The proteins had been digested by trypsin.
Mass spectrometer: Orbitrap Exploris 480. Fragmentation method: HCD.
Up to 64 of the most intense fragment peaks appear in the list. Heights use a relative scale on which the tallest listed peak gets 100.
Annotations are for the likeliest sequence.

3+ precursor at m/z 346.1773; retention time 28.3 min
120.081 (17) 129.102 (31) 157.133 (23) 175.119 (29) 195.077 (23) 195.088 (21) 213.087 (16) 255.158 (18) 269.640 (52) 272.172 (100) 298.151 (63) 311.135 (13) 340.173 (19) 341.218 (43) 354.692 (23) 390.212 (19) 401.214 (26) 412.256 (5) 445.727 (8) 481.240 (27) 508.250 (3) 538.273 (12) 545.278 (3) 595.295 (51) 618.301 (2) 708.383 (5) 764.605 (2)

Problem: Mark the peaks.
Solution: 272.172 y(2)+, 298.151 y(5)++, 269.640 y(4)++, 595.295 y(5)+, 175.119 y(1)+, 481.240 b(5)-H2O+, 401.214 y(3)+, 354.692 y(6)++, 195.088 int(GH), 340.173 parent-H2O+++, 390.212 y(7)++, 311.135 b(3)-H2O+, 538.273 y(4)+, 445.727 y(8)-H2O++, 708.383 y(6)+, 618.301 b(6)-H2O+

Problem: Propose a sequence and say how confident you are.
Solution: QEALGHEPR [99%]

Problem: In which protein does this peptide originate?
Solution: RNA-binding protein 45 (RBM45, Q8IUH3), residues 210 to 218.

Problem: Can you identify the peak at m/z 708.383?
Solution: The ion y(6)+ accounts for m/z 708.383: the last 6 residues (LGHEPR), charge 1+.

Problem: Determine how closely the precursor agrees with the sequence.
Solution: From the calculated m/z, 346.1772, an error of +0.3 ppm follows.